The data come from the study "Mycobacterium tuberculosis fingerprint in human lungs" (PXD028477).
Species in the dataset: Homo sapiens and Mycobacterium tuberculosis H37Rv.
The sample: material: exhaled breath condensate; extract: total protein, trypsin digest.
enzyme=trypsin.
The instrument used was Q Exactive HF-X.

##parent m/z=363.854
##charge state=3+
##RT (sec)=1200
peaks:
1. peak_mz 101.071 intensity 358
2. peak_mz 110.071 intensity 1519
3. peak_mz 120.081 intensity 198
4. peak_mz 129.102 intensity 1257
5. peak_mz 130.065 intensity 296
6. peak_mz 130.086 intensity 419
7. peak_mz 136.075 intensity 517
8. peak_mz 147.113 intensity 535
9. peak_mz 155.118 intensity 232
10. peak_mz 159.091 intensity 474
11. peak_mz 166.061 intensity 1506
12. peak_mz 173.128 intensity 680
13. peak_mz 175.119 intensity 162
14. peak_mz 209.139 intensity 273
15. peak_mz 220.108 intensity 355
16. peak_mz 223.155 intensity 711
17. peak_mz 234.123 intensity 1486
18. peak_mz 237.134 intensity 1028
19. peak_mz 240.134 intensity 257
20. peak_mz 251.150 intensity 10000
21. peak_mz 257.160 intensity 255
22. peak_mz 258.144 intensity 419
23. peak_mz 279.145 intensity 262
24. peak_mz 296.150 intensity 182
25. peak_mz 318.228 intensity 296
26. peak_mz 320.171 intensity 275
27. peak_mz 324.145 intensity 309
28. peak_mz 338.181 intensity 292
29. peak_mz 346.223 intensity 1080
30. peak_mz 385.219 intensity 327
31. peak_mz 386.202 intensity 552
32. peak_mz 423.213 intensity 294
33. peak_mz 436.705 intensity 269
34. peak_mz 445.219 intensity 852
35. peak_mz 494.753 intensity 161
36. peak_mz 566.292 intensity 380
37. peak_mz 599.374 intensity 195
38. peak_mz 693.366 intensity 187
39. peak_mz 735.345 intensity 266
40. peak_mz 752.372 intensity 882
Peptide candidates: no peptide assigned
Neutral mass: 1088.540 Da